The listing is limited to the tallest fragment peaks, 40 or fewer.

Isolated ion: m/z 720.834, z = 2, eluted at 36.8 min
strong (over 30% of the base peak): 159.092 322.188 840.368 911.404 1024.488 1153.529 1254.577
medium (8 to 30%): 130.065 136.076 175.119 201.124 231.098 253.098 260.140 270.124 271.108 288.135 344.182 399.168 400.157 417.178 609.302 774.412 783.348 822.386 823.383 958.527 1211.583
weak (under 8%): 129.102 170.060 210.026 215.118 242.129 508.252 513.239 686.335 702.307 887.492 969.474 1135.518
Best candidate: WTELAGC[Propionamide]TADFR (high)
Formula: C63H93N17O20S
Theoretical neutral mass: 1439.6503 Da
Share of listed intensity explained: 77%
Backbone bonds with an ion: 10 of 11
Protein match: Vesicular integral-membrane protein VIP36 (LMAN2, Q12907)
Protein positions: 196-207
Species: Homo sapiens
Neutral mass: 1439.653 Da
Stretches of unproven order: A9-D10
Matched peaks: 175.12 -> y1 +R | 322.19 -> y2 +F | 508.25 -> y4 +AD | 609.30 -> y5 +T | 783.35 -> y6 +C[Propionamide] | 840.37 -> y7 +G | 911.40 -> y8 +A | 1024.49 -> y9 +L | 1153.53 -> y10 +E | 1254.58 -> y11 +T | 288.14 -> b2 +WT | 417.18 -> b3 +E | 1135.52 -> y10-H2O | 270.12 -> b2-H2O | 399.17 -> b3-H2O | 260.14 -> a2 | 231.10 -> int. TE | 344.18 -> int. TEL | 159.09 -> immonium W

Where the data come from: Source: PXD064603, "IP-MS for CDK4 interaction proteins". Organism(s): Homo sapiens. The protease used was trypsin. Instrument: Orbitrap Fusion Lumos (fragmentation by HCD).